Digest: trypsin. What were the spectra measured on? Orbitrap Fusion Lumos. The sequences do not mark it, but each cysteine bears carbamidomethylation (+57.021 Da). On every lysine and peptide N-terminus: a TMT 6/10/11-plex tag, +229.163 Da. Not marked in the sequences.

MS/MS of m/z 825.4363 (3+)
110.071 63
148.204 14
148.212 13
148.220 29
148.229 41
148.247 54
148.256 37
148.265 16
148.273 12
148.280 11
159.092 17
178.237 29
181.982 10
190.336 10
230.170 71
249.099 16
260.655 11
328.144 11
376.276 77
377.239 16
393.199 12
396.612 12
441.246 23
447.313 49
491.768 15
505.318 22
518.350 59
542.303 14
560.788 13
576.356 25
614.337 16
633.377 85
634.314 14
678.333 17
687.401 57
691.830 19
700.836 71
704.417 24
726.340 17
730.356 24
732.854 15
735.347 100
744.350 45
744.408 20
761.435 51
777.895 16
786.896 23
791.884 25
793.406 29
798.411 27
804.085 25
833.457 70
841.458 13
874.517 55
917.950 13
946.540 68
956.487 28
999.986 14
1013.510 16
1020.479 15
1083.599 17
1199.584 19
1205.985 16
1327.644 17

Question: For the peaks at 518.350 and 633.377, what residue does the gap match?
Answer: The gap amounts to 115.027; the matching residue is aspartate (D) at residue mass 115.027.

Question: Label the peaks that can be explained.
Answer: 376.28: y1; 447.31: y2; 518.35: y3; 633.38: y4; 761.44: y5; 874.52: y6; 377.24: b1; 687.40: b4; 441.25: b6^2; 491.77: b7^2; 700.84: b11^2; 744.35: b12^2; 744.41: y5-NH3; 634.31: b10-H2O^2; 691.83: b11-H2O^2; 735.35: b12-H2O^2; 791.88: b13-H2O^2; 110.07: H immonium; 230.17: whole tag

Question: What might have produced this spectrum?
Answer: FPVNHGTSSEDSLLQDAAK (99%)